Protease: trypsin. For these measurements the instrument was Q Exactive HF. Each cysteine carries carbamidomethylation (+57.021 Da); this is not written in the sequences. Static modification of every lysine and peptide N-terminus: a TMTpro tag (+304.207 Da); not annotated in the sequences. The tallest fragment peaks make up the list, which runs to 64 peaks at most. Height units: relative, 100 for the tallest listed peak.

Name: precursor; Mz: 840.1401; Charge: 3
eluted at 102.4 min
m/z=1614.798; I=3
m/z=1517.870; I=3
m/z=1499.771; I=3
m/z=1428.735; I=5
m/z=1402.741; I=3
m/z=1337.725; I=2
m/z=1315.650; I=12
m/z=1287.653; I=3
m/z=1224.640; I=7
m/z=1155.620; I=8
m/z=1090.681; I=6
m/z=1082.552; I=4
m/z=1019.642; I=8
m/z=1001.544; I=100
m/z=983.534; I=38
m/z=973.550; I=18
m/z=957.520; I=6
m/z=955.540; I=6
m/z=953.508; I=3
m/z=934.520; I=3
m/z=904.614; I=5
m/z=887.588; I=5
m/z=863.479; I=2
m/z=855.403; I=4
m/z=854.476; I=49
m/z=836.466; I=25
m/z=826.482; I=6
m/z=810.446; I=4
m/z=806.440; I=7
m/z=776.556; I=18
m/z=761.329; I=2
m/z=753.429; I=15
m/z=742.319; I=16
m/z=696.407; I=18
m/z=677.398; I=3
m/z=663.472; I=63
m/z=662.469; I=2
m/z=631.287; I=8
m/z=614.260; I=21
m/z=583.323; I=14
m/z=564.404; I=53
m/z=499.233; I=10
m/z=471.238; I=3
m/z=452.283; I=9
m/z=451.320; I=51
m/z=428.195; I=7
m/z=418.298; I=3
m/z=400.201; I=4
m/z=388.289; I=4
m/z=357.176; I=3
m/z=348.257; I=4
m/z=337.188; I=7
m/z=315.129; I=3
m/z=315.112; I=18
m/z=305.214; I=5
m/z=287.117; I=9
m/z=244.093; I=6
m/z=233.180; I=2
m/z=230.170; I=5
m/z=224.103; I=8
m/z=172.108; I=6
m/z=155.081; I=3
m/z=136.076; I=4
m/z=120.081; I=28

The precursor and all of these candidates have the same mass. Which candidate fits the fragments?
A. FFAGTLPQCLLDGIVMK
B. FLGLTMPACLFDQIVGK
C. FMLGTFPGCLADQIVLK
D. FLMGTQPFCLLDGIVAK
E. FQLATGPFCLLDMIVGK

C = FMLGTFPGCLADQIVLK. How many b and y ions does each candidate match? 2 for A, 2 for B, 19 for C, 7 for D and 2 for E.

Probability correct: 99%
Peak identities: b6 at 1001.54, y3 at 663.47, y2 at 564.40, y1 at 451.32, b5 at 854.48, b6-H2O at 983.53, imm. F at 120.08, b5-H2O at 836.47, int PGCLAD at 614.26, y4 at 776.56, int PGC at 315.11, b3 at 696.41, a6 at 973.55, b4 at 753.43, b2 at 583.32, b9 at 1315.65, int PGCLA at 499.23, b1 at 452.28, y6 at 1019.64, b8 at 1155.62, int PGCL at 428.20, y7 at 1090.68, int DQ at 244.09, a5 at 826.48, b10 at 1428.74, whole tag at 305.21, y5 at 904.61, y5-NH3 at 887.59, b12 at 1614.80, int ADQ at 315.13, int PG at 155.08, a9 at 1287.65, y11 at 1517.87, b11 at 1499.77, int DQI at 357.18